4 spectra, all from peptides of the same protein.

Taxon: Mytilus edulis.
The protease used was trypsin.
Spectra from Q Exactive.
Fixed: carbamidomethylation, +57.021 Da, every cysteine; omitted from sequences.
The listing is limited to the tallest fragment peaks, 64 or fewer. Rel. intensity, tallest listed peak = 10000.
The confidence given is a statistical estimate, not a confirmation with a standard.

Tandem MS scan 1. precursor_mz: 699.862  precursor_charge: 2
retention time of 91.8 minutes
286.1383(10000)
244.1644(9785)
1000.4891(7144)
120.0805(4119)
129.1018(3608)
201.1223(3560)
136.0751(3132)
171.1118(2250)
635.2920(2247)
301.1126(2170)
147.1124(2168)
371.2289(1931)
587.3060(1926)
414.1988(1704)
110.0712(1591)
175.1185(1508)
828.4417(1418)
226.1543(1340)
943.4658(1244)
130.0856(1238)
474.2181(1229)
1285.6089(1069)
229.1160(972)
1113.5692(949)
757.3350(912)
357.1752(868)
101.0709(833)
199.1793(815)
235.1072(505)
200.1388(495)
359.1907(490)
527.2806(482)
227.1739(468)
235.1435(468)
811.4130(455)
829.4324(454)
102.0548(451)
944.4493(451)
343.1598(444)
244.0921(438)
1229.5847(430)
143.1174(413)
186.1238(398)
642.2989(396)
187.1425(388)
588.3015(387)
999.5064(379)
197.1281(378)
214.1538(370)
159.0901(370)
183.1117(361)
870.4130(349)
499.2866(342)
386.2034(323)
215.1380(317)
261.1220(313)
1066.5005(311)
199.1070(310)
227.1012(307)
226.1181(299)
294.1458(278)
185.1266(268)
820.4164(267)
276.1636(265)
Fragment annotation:
- 147.1124: y1 +K
- 244.1644: y2 +P
- 359.1907: y3 +D
- 474.2181: y4 +D
- 587.3060: y5 +L
- 828.4417: y7 +QI
- 943.4658: y8 +D
- 1000.4891: y9 +G
- 1113.5692: y10 +I
- 1285.6089: y12 +GD
- 171.1118: b2 +LG
- 286.1383: b3 +D
- 129.1018: y1-H2O
- 130.0856: y1-NH3
- 226.1543: y2-H2O
- 811.4130: y7-NH3
- 143.1174: a2
- 199.1793: int IL-CO
- 201.1223: int DI-CO
- 227.1739: int IL
- 229.1160: int DI
- 244.0921: int DQ
- 301.1126: int GDQ
- 343.1598: int GDIG
- 357.1752: int DQI
- 414.1988: int IGDQ
- 101.0709: imm(Q)
Candidates, best first:
- LGDIGDQILDDPK, probability 0.99

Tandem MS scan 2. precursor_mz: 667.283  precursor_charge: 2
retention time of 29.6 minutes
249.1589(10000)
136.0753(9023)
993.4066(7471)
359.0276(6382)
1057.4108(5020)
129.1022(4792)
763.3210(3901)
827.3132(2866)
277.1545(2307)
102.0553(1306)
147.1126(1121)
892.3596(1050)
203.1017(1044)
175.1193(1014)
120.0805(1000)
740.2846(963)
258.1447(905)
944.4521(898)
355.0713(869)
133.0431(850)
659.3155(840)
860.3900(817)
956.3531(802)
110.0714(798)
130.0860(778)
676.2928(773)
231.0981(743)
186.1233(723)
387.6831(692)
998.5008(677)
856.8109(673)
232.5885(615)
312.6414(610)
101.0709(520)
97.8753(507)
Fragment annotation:
- 175.1193: y1 +R
- 740.2846: y6
- 827.3132: y7 +S
- 956.3531: y8 +E
- 1057.4108: y9 +T
- 277.1545: b2 +YI
- 676.2928: y6-CH4SO
- 763.3210: y7-CH4SO
- 892.3596: y8-CH4SO
- 993.4066: y9-CH4SO
- 249.1589: a2
- 203.1017: int TE-CO
- 231.0981: int TE
- 102.0553: imm(E)
- 136.0753: imm(Y)
Candidates, best first:
- YITESSDEM[Oxidation]SR, probability 0.99

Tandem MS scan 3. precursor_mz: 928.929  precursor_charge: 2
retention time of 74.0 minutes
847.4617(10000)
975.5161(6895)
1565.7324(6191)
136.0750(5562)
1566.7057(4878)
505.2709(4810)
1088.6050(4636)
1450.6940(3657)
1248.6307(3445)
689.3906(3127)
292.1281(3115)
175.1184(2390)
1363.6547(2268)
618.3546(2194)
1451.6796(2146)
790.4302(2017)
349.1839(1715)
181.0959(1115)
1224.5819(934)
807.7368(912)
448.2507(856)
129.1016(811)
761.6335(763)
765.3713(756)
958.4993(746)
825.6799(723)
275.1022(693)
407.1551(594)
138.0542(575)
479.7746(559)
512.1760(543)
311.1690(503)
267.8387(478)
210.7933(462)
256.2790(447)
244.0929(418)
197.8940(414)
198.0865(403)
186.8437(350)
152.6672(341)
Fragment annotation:
- 175.1184: y1 +R
- 349.1839: y3 +SS
- 448.2507: y4 +V
- 505.2709: y5 +G
- 618.3546: y6 +L
- 689.3906: y7 +A
- 790.4302: y8 +T
- 847.4617: y9 +G
- 975.5161: y10 +Q
- 1088.6050: y11 +L
- 1248.6307: y12 +C
- 1363.6547: y13 +D
- 1450.6940: y14 +S
- 1565.7324: y15 +D
- 292.1281: b2 +YQ
- 407.1551: b3 +D
- 958.4993: y10-NH3
- 275.1022: b2-NH3
- 244.0929: int QD
- 136.0750: imm(Y)
Candidates, best first:
- YQDSDCLQGTALGVSSR, probability 0.99

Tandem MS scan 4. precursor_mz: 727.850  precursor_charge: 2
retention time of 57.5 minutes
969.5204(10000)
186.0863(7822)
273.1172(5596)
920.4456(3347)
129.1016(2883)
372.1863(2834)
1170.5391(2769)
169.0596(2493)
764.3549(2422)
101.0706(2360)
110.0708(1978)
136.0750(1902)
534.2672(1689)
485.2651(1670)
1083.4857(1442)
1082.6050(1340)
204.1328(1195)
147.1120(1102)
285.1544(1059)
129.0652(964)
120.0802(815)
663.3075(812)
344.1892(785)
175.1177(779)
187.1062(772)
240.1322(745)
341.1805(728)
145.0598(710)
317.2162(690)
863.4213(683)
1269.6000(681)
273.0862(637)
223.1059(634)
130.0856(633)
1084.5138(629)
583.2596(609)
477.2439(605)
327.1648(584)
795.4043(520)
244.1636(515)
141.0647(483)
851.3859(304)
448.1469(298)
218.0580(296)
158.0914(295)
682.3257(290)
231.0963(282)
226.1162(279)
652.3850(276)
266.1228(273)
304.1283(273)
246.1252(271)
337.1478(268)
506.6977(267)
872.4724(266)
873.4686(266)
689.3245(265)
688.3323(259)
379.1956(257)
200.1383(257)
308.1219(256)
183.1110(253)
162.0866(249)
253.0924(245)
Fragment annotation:
- 147.1120: y1 +K
- 204.1328: y2 +G
- 317.2162: y3 +I
- 477.2439: y4 +C
- 534.2672: y5 +G
- 663.3075: y6 +E
- 764.3549: y7 +T
- 863.4213: y8 +V
- 920.4456: y9 +G
- 1170.5391: y11 +SY
- 1269.6000: y12 +V
- 186.0863: b2 +GQ
- 285.1544: b3 +V
- 372.1863: b4 +S
- 129.1016: y1-H2O
- 130.0856: y1-NH3
- 187.1062: y2-NH3
- 169.0596: b2-NH3
- 158.0914: a2
- 344.1892: a4
- 218.0580: int GC
- 231.0963: int TE
- 308.1219: int SYG
- 448.1469: int TEGC
- 101.0706: imm(Q)
- 136.0750: imm(Y)
Candidates, best first:
- GQVSYGVTEGCIGK, probability 0.99
Probable second peptide in the scan: SGQVIPGYGHAVLR (2+, m/z 727.40): b2 145.0598, y1 175.1177, b3 273.1172, b5 485.2651, y6 652.3850, y8 872.4724, y9 969.5204, y10 1082.6050

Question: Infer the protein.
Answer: CNTNAP2 (MEDL_49520, A0A8S3TT67).

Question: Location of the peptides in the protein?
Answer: YQDSDCLQGTALGVSSR (29-45), YITESSDEMSR (919-929), GQVSYGVTEGCIGK (972-985), LGDIGDQILDDPK (1141-1153).

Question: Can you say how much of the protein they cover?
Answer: 55 of 1314 amino acid residues (4%).